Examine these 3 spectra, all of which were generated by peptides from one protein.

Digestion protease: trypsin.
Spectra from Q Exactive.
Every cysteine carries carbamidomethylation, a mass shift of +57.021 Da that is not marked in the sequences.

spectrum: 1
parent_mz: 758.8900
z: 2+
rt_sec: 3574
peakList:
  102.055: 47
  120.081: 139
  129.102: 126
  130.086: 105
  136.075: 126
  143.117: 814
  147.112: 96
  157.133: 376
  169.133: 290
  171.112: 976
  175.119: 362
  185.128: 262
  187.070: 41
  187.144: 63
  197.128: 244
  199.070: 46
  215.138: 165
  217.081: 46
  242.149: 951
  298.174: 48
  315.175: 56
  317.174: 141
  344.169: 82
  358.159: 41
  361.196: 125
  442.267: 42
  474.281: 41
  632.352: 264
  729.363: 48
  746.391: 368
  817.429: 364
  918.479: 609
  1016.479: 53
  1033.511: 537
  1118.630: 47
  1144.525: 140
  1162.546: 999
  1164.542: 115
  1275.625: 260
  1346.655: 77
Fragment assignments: Imm-E 102.055, a2 143.117, int(IA-CO) 157.133, b2 171.112, y1 175.119, int(IA) 185.128, int(TL-CO) 187.144, int(TL-H2O) 197.128, int(DT-H2O) 199.070, int(TL) 215.138, int(DT) 217.081, b3 242.149, y2-NH3 344.169, int(LED) 358.159, y2 361.196, y3 474.281, y5 632.352, y6-NH3 729.363, y6 746.391, y7 817.429, y8 918.479, y9-NH3 1016.479, y9 1033.511, y10-H2O 1144.525, y10 1162.546, y11 1275.625, y12 1346.655
Suggested sequence: GIALEDTANGTLWR, 99%

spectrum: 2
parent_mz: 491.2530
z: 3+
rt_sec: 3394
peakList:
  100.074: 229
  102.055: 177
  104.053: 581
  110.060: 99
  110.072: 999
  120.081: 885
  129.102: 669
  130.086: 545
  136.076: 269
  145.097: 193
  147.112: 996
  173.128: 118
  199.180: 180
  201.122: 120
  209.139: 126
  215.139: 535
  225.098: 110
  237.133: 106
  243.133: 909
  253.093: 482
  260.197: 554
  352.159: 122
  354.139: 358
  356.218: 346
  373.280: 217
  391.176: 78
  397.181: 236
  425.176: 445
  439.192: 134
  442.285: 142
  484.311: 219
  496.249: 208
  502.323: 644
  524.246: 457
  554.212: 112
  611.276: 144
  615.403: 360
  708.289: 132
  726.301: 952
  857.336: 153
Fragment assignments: Imm-E 102.055, Imm-M 104.053, Imm-H 110.072, y1-H2O 129.102, y1-NH3 130.086, a2 145.097, y1 147.112, int(HV-CO) 209.139, int(IE-CO) 215.139, int(DH-CO) 225.098, int(HV) 237.133, int(IE) 243.133, int(DH) 253.093, y2 260.197, int(DHV) 352.159, int(TDH) 354.139, int(IEL) 356.218, y3 373.280, a4 397.181, b4 425.176, int(DHVS) 439.192, y4-H2O 484.311, a5 496.249, y4 502.323, b5 524.246, b6 611.276, y5 615.403, b7-H2O 708.289, b7 726.301, b8 857.336
Suggested sequence: ATDHVSDMIELIK, 99%

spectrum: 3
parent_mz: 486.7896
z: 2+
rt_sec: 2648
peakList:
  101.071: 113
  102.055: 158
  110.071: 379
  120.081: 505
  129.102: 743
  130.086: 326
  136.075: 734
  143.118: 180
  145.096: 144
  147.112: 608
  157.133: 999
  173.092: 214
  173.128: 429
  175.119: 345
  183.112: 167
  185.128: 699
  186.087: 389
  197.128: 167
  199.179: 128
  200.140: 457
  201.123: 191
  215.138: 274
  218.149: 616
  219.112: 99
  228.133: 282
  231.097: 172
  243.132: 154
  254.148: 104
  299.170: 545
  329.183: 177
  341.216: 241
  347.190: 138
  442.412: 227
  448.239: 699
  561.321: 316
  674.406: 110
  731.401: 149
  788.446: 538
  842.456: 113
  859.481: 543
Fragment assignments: Imm-E 102.055, y1-H2O 129.102, y1-NH3 130.086, y1 147.112, a2 157.133, b2 185.128, int(AN) 186.087, int(LT-H2O) 197.128, y2-H2O 200.140, y2-NH3 201.123, int(LT) 215.138, y2 218.149, int(NL) 228.133, int(TE) 231.097, b3 299.170, y3-H2O 329.183, int(NLL) 341.216, y3 347.190, y4 448.239, y5 561.321, y6 674.406, y7 788.446, y8-NH3 842.456, y8 859.481
Suggested sequence: IANLLTEAK, 99%

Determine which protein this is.
Cysteine--tRNA ligase (cysS, A0AA87TGE6, Treponema medium).

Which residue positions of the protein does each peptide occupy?
ATDHVSDMIELIK (125-137), IANLLTEAK (337-345), GIALEDTANGTLWR (472-485).

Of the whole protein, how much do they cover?
That is 36 of 487 residues, so 7%.